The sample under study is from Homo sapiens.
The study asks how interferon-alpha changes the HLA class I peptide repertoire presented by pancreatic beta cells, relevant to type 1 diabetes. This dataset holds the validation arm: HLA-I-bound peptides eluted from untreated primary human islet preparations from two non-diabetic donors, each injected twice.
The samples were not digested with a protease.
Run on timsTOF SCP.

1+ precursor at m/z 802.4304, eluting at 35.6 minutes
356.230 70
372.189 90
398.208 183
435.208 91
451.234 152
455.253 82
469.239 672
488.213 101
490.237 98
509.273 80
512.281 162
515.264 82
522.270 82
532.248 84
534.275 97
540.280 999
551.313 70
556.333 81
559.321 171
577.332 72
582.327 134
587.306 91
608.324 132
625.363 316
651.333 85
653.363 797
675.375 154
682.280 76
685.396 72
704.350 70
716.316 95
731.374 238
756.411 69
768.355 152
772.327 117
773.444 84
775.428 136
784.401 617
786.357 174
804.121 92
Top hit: APTAGAALM
Match confidence: firm, 99%
Precursor error: +22.0 ppm; Intensity explained: 58%; Cleavages seen: 5 of 8; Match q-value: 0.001; Protein match: Angiopoietin-related protein 4 (ANGPTL4, Q9BY76); Measured neutral mass: 801.423 Da; Order taken from the database: P2-G5
Interpreted peaks: 398.208 b5, 451.234 b6-H2O, 469.239 b6, 512.281 a7, 522.270 b7-H2O, 540.280 b7, 625.363 a8, 653.363 b8, 731.374 y8, 784.401 parent-H2O